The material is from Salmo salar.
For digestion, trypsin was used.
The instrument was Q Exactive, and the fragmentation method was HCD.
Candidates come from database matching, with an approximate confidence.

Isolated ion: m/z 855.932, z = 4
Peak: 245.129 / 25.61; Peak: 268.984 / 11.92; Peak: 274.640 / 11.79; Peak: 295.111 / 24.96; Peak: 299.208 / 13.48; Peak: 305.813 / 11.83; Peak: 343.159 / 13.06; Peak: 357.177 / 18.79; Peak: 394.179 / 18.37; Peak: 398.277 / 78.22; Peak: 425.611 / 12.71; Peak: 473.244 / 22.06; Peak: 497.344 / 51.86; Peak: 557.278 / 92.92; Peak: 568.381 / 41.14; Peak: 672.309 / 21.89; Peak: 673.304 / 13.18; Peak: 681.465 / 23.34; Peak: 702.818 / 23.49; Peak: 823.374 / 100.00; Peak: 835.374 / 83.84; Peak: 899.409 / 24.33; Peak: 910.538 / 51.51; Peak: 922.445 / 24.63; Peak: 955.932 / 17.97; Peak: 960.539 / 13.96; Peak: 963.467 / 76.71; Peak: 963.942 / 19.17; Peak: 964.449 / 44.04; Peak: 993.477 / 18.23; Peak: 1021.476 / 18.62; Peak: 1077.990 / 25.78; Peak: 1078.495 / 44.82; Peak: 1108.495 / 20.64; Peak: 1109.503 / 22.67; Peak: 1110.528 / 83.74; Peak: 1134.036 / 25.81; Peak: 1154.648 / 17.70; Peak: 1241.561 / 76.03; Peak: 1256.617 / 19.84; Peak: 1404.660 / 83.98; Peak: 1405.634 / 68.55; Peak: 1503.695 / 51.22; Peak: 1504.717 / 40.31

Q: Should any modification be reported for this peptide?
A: None.

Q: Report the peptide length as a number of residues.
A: 29 amino acid residues.

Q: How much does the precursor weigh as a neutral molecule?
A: M = (m/z − 1.00728) × 4 = 3419.699 Da.

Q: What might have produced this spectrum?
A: GIKVVAINDPFIDLQYMVYMFKYDSTHGR
Assignment confidence: 99%

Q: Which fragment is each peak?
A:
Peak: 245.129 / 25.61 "internal-PF"; Peak: 268.984 / 11.92 "?"; Peak: 274.640 / 11.79 "?"; Peak: 295.111 / 24.96 "internal-YM"; Peak: 299.208 / 13.48 "b3"; Peak: 305.813 / 11.83 "?"; Peak: 343.159 / 13.06 "internal-IND"; Peak: 357.177 / 18.79 "internal-DLQ"; Peak: 394.179 / 18.37 "internal-YMV"; Peak: 398.277 / 78.22 "b4"; Peak: 425.611 / 12.71 "?"; Peak: 473.244 / 22.06 "?"; Peak: 497.344 / 51.86 "b5"; Peak: 557.278 / 92.92 "y5"; Peak: 568.381 / 41.14 "b6"; Peak: 672.309 / 21.89 "y6"; Peak: 673.304 / 13.18 "?"; Peak: 681.465 / 23.34 "b7"; Peak: 702.818 / 23.49 "y11^2"; Peak: 823.374 / 100.00 "?"; Peak: 835.374 / 83.84 "y7"; Peak: 899.409 / 24.33 "y14^2"; Peak: 910.538 / 51.51 "b9"; Peak: 922.445 / 24.63 "?"; Peak: 955.932 / 17.97 "?"; Peak: 960.539 / 13.96 "?"; Peak: 963.467 / 76.71 "y8"; Peak: 963.942 / 19.17 "?"; Peak: 964.449 / 44.04 "?"; Peak: 993.477 / 18.23 "?"; Peak: 1021.476 / 18.62 "?"; Peak: 1077.990 / 25.78 "?"; Peak: 1078.495 / 44.82 "?"; Peak: 1108.495 / 20.64 "?"; Peak: 1109.503 / 22.67 "?"; Peak: 1110.528 / 83.74 "y9"; Peak: 1134.036 / 25.81 "y18^2"; Peak: 1154.648 / 17.70 "b11"; Peak: 1241.561 / 76.03 "y10"; Peak: 1256.617 / 19.84 "?"; Peak: 1404.660 / 83.98 "y11"; Peak: 1405.634 / 68.55 "?"; Peak: 1503.695 / 51.22 "y12"; Peak: 1504.717 / 40.31 "?"

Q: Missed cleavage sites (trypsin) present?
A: Total missed: 2 (after K3 and K22).